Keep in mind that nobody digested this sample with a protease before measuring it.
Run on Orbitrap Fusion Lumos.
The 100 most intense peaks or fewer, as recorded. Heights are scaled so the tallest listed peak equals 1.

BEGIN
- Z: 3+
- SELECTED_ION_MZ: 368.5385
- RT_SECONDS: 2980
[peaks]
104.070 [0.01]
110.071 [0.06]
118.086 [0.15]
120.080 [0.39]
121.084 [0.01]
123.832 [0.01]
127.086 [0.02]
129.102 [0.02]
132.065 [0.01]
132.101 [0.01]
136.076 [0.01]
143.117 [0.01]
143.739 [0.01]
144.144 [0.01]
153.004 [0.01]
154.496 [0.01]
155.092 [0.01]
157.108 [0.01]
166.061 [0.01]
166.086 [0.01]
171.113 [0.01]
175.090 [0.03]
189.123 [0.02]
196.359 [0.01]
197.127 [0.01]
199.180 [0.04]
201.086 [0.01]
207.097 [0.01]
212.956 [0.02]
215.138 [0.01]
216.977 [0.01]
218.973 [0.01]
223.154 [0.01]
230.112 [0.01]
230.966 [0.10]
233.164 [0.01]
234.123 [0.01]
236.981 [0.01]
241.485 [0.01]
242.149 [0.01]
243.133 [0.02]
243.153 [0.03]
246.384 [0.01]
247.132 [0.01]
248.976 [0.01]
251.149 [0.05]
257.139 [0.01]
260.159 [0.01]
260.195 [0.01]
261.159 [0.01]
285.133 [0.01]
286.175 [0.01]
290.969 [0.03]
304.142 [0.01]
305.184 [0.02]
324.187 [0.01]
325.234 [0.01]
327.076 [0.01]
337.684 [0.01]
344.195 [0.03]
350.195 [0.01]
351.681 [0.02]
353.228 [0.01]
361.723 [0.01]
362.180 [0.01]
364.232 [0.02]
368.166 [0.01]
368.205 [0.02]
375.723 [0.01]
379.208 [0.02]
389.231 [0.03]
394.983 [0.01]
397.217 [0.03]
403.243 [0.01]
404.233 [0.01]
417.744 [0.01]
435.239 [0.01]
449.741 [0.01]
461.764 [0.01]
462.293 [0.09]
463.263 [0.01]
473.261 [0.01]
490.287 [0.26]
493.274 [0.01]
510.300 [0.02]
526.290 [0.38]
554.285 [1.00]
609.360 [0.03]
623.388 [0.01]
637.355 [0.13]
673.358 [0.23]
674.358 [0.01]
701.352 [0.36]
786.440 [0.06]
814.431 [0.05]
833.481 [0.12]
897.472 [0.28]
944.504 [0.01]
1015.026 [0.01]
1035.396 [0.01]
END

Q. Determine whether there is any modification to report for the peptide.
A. Yes: oxidation on M2.

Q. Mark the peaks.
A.
y1 +V 118.086
y2 +A 189.123
y6^2+ 344.195
b2 +RM(ox) 304.142
b4 +LH 554.285
b5 +F 701.352
b6 +L 814.431
y2-H2O 171.113
b3-CH4SO 353.228
b4-CH4SO 490.287
b5-CH4SO 637.355
b7-H2O 897.472
a3 389.231
a4 526.290
a5 673.358
a6 786.440
internal LT-H2O 197.127
internal LT 215.138
internal LH-CO 223.154
internal FL-CO 233.164
internal LH 251.149
internal HF-CO 257.139
internal FL 261.159
internal HF 285.133
internal LTA 286.175
immonium H 110.071
immonium F 120.080
immonium F 13C 121.084
a5 13C 674.358

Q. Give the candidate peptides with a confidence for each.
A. RM(ox)LHFLTAV
Match confidence: 0.99

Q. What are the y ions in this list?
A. y1, y2 and y6.